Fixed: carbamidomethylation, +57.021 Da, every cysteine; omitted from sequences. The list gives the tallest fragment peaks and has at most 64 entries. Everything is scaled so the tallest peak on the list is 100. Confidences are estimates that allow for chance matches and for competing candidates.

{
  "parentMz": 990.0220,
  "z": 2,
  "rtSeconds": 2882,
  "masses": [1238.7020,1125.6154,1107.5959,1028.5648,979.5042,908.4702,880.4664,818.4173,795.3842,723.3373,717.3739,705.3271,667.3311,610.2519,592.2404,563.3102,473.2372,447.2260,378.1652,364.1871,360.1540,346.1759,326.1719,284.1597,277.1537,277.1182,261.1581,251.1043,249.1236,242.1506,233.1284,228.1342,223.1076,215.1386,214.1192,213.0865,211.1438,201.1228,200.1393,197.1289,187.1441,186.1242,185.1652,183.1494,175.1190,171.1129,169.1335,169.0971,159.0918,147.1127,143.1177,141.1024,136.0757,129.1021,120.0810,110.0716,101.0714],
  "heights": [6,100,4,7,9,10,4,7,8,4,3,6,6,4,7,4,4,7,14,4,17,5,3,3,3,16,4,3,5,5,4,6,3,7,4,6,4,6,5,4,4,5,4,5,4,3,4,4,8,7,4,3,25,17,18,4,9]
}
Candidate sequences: {"FETLSYLPPLTEEQLAK": 0.99}
Modified residues: none
Elemental formula: C92H143N19O29
Calculated monoisotopic mass: 1978.0299 Da
Mass error: -0.2 ppm
Intensity explained: 72%
Residues whose order the peaks leave open: F1-E2, L4-Y6, P9-L10, E12-A16
Fragment matches:
y1: 147.1127
y6: 717.3739
y7: 818.4173
y9: 1028.5648
y10: 1125.6154
y10 2+: 563.3102
y11: 1238.7020
b2: 277.1182
b3: 378.1652
y1-H2O: 129.1021
y2-H2O: 200.1393
y2-NH3: 201.1228
y10-H2O: 1107.5959
b3-H2O: 360.1540
b4-H2O: 473.2372
b6-H2O: 723.3373
a2: 249.1236
internal LP-CO: 183.1494
internal TL-CO: 187.1441
internal TL-H2O: 197.1289
internal LP: 211.1438
internal TL: 215.1386
internal SY-CO: 223.1076
internal QL: 242.1506
internal SY: 251.1043
internal YL: 277.1537
internal LSY-H2O: 346.1759
internal LSY: 364.1871
internal PPLTEE: 667.3311
Imm-Q: 101.0714
Imm-F: 120.0810
Imm-Y: 136.0757

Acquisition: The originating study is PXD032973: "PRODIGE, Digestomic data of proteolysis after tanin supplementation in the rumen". Material from Medicago x varia was analysed. The enzyme used for digestion was trypsin.